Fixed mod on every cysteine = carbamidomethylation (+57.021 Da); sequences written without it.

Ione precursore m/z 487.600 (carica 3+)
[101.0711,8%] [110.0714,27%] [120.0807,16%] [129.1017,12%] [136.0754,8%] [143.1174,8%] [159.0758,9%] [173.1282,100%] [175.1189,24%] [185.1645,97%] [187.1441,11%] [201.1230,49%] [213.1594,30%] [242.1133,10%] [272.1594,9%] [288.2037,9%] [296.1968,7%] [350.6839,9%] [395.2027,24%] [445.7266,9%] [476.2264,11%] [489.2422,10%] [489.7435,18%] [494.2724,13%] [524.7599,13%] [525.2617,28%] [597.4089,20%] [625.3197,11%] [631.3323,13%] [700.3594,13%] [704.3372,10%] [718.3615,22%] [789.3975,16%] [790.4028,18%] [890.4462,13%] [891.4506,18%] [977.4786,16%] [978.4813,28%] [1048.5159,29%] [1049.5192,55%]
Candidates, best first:
1. IVTVASTASHVGYR, probability 99%
Chemical formula: C64H105N19O20 | Calculated mass: 1459.7783 Da | Matched intensity: 63% | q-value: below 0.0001 | From protein: Short-chain dehydrogenase/reductase SDR (RAM_35750, A0A9R0P3F4) | Taxon: Amycolatopsis mediterranei | Neutral mass: 1459.778 Da
Fragment matches:
imm(H): 110.07
imm(Y): 136.08
AS internal: 159.08
VT-CO internal: 173.13
y1: 175.12
a2: 185.16
VT internal: 201.12
b2: 213.16
TVA internal: 272.16
b3-H2O: 296.20
y3: 395.20
y8++: 445.73
y9++: 489.24
y4: 494.27
y10++: 524.76
y5: 631.33
y6: 718.36
y7: 789.40
y8: 890.45
y9: 977.48
y10: 1048.52

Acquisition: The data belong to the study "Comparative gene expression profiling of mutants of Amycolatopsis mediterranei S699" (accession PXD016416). The specimen is from Amycolatopsis mediterranei S699. Experimental condition: material: cells. The proteins were cleaved with trypsin. MS instrument: Q Exactive.